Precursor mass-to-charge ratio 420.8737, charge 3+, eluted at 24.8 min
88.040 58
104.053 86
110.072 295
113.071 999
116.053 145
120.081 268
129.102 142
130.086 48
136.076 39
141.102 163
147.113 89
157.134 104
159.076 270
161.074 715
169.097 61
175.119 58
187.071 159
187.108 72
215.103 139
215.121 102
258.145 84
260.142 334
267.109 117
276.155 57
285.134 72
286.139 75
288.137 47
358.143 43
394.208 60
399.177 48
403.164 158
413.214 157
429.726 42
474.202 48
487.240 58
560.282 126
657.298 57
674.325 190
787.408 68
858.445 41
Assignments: y1 (147.113); y2 (276.155); y3 (413.214); y4 (560.282); y5 (674.325); y6 (787.408); y6²⁺ (394.208); y7 (858.445); y7²⁺ (429.726); y8²⁺ (487.240); b2 (288.137); b3 (403.164); b4 (474.202); y1-H2O (129.102); y1-NH3 (130.086); y2-H2O (258.145); y5-NH3 (657.298); a1 (161.074); a2 (260.142); internal-DA-CO (159.076); internal-DA (187.071); internal-VD-CO (187.108); internal-VD (215.103); internal-HE (267.109); internal-FH (285.134); internal-VDA (286.139); internal-NFH (399.177); Imm-D (88.040); Imm-M (104.053); Imm-H (110.072); Imm-F (120.081)
Call: [+57.0215]-MVDALNFHEK (fair)

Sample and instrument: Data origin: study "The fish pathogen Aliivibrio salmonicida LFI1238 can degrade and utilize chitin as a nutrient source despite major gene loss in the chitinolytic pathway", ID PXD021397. The sample was sourced from Aliivibrio salmonicida LFI1238. Recorded for this sample: strain: LFI1238; medium: minimal medium with 1% beta-chitin as sole carbon source; time: mid-exponential phase. Cleavage enzyme: trypsin. Run on Q Exactive, fragmented with HCD.